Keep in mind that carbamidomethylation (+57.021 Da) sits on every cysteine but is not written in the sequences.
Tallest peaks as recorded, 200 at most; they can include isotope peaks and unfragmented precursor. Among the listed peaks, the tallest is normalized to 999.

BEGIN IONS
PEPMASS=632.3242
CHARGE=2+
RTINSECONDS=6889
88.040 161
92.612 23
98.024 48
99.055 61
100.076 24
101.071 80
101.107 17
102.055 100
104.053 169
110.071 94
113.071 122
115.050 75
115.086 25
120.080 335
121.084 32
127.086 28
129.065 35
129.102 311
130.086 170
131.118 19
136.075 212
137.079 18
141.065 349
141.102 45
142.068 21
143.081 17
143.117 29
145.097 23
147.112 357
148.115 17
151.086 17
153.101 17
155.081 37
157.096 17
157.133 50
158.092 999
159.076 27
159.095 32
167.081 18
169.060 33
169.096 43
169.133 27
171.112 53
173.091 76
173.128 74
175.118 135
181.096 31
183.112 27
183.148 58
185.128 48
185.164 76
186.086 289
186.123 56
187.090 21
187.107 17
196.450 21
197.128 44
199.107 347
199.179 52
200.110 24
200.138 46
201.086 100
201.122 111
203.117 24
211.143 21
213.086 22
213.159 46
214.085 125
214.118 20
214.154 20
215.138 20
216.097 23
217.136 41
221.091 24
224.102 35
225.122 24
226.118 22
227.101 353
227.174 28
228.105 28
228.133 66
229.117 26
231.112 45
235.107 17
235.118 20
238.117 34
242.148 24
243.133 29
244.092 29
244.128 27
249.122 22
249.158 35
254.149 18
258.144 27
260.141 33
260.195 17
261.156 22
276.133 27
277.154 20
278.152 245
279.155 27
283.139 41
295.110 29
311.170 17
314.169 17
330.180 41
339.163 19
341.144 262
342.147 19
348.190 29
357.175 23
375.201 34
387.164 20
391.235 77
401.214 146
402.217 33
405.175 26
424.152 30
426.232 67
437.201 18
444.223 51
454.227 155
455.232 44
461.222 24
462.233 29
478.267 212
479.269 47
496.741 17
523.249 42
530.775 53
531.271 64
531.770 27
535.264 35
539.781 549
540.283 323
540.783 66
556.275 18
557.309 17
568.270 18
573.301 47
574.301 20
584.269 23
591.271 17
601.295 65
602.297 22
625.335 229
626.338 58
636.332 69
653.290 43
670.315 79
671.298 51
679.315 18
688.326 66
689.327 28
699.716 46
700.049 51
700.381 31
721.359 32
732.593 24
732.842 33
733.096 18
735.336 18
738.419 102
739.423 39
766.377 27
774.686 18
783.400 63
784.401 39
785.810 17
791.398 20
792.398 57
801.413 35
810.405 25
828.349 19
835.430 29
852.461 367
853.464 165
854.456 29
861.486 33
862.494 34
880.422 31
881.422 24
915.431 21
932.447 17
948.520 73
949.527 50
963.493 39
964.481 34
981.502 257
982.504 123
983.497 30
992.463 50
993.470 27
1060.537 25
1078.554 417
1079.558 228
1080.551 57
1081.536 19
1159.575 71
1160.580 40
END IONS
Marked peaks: a_2 at 158.092 | y_9²⁺ at 539.781 | y_9 at 1078.554 | y_7 at 852.461 | y_1 at 147.112 | int(PE) at 227.101 | int(PE-CO) at 199.107 | immonium F at 120.080 | y_9²⁺ 13C at 540.283 | y_1-H2O at 129.102 | b_2 at 186.086 | int(PEN) at 341.144 | y_8 at 981.502 | y_2 at 278.152 | y_5 at 625.335 | y_9 13C at 1079.558 | y_4 at 478.267 | y_1-NH3 at 130.086 | immonium M at 104.053 | y_7 13C at 853.464 | int(PENL) at 454.227 | y_8 13C at 982.504 | int(SI) at 201.122 | y_6 at 738.419 | immonium E at 102.055 | y_3 at 391.235 | int(SI-CO) at 173.128 | int(PENLFS) at 688.326 | int(NL) at 228.133 | y_9²⁺ 13C2 at 540.783 | int(PENLF) at 601.295 | y_9-NH3²⁺ at 531.271 | y_5 13C at 626.338 | y_9-H2O²⁺ at 530.775 | y_4 13C at 479.269 | int(NL-CO) at 200.138 | int(AP-CO) at 141.102 | int(PENL) 13C at 455.232 | int(AP) at 169.096 | b_3 at 283.139 | int(LFS-H2O) at 330.180 | y_6 13C at 739.423 | y_8-H2O at 963.493 | int(NLF) at 375.201 | y_8-NH3 at 964.481 | y_2-H2O at 260.141 | b_2-NH3 at 169.060 | a_2 13C at 159.095 | immonium F 13C at 121.084 | int(EN) at 244.092 | int(NLFS) at 462.233 | int(LFS) at 348.190 | y_7-NH3 at 835.430 | int(PE) 13C at 228.105 | int(PENLFS) 13C at 689.327 | y_9-NH3²⁺ 13C at 531.770 | y_2 13C at 279.155 | int(SI-H2O) at 183.112 | y_9-H2O at 1060.537 | int(PE-CO) 13C at 200.110 | int(ENL) at 357.175 | int(EN-CO) at 216.097 | int(LF) at 261.156 | int(PENLF) 13C at 602.297 | b_2 13C at 187.090 | int(PEN) 13C at 342.147 | int(ENL-H2O) at 339.163 | int(FS) at 235.107 | immonium K at 101.107 | y_1 13C at 148.115
Possible peptides:
#1 NAPENLFSIMK	firm, 99%
Molecular formula: C56H90N14O17S; Precursor error: +0.7 ppm; Intensity explained: 62%; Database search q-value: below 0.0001; From protein: Calpain 9 (CAPN9, A0A671TLG5); Organism: Sparus aurata; Precursor neutral mass: 1262.634 Da

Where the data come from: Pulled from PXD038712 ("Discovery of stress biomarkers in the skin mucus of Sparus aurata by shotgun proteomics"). Sampled organism(s): Sparus aurata. Conditions of this sample: material: skin mucus; treatment: hypoxia. Proteolysis was carried out with trypsin. The peptides were measured on Q Exactive.